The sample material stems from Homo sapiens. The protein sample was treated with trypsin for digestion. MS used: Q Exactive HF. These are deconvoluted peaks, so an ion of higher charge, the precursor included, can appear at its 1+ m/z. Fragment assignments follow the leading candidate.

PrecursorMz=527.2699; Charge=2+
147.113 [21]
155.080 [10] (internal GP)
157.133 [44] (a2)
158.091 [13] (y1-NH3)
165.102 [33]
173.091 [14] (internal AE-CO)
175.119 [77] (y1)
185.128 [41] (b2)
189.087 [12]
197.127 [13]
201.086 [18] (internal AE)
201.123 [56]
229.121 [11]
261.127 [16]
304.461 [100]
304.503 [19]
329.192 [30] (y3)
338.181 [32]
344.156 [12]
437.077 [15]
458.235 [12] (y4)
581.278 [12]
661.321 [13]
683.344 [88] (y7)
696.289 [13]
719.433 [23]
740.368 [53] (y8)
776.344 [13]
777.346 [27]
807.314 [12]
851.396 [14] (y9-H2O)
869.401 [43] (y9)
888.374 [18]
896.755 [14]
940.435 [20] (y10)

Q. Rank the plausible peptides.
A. LAEGPGAEGPR 0.99

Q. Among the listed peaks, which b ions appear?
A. b2.